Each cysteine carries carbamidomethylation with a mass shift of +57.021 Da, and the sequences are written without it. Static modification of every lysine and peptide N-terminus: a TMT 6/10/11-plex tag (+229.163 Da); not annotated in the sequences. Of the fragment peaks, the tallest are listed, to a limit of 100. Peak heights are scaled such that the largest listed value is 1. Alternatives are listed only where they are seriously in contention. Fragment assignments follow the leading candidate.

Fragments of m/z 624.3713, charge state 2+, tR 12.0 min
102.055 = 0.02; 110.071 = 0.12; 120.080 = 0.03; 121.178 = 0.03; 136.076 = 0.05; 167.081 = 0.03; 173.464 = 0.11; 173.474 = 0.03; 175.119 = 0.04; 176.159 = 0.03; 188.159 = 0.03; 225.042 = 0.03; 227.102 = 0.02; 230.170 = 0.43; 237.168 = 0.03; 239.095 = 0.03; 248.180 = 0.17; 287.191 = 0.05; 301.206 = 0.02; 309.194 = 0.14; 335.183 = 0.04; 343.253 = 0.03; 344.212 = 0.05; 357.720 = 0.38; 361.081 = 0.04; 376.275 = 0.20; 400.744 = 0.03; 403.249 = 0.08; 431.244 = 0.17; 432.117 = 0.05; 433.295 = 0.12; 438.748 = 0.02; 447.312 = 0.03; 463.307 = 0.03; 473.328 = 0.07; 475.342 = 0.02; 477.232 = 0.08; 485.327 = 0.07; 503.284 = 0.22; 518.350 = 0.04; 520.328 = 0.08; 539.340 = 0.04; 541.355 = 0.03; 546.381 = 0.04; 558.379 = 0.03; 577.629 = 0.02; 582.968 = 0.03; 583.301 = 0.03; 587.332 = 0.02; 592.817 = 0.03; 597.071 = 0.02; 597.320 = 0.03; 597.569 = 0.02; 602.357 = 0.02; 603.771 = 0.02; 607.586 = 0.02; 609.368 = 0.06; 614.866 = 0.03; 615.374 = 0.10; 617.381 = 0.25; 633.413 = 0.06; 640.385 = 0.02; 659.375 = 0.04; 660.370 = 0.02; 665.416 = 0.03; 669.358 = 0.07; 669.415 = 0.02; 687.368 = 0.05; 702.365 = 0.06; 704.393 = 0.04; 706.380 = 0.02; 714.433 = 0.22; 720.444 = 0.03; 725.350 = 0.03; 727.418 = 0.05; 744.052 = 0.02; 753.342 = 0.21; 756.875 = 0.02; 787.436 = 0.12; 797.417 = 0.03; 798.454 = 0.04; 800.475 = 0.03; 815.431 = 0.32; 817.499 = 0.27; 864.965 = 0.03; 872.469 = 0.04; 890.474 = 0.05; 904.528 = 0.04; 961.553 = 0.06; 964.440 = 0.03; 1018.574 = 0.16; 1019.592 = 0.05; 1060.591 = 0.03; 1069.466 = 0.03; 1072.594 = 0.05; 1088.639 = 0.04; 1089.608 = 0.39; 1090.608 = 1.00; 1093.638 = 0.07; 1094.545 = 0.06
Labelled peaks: whole tag 230.170; b1 287.191; b2 344.212; y1 376.275; a3 403.249; b3 431.244; y2 433.295; y3 546.381; b5-H2O 597.320; y4 633.413; b6 702.365; y5 720.444; y6-NH3 800.475; y6 817.499; b8 872.469; y7 904.528; y8 961.553
Plausible peptides:
1. GGSPSSLGK	99%
PTMs: only the fixed ones
Formula: C48[13C]8H96N12[15N]2O17
Explained intensity: 22%
From protein: Putative heat shock protein (CTHT_0042100, G0SAF6)
Position in protein: 48-56
Protein's organism: Chaetomium thermophilum
Measured neutral mass: 1246.728 Da
Peptide ends: one end was not made by the enzyme

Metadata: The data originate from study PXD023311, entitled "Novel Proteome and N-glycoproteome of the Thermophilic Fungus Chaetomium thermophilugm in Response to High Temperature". The sample derives from Thermochaetoides thermophila. The proteins were cleaved with trypsin. The measurements used Q Exactive Plus as the mass spectrometer and HCD for fragmentation.